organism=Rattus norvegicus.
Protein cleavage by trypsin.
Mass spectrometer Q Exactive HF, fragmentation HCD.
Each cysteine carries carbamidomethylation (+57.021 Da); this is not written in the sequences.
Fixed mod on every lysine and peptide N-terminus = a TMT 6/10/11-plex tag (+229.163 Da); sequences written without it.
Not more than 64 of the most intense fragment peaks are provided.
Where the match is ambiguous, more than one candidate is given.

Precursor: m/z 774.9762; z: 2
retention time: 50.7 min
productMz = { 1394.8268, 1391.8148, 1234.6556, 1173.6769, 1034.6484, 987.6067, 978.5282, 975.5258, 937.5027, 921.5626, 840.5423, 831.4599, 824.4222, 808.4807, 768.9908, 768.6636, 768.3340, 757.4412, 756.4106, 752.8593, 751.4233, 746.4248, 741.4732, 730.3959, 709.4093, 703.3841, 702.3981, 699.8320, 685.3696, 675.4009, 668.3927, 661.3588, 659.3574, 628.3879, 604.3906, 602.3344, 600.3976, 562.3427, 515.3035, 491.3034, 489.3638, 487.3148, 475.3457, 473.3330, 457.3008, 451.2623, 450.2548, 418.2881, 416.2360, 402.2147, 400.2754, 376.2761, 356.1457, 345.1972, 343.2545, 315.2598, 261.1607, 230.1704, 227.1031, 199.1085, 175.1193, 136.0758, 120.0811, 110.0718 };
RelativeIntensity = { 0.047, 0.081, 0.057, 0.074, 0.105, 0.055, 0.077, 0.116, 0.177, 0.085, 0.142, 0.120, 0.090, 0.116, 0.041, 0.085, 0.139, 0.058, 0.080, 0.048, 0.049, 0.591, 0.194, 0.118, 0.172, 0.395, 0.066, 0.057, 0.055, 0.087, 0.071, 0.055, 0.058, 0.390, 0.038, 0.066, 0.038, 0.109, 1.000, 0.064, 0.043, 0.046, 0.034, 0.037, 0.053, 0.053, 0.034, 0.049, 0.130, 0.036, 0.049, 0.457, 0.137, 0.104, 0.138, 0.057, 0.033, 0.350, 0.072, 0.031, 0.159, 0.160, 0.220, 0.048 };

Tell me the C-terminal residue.
K, lysine.

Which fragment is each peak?
515.3035	b3
376.2761	y1
628.3879	b4
230.1704	cleaved tag
120.0811	immonium F
741.4732	b5
709.4093	y4
840.5423	b6
416.2360	b2
808.4807	y5
562.3427	y3
1034.6484	y7
345.1972	b1
921.5626	y6
1173.6769	b9
491.3034	y2
987.6067	b7
600.3976	a4

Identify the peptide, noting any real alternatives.
DAVLLVFAN[+0.9840]K (confident)

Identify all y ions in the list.
y1, y2, y3, y4, y5, y6 and y7.

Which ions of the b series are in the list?
b1, b2, b3, b4, b5, b6, b7 and b9.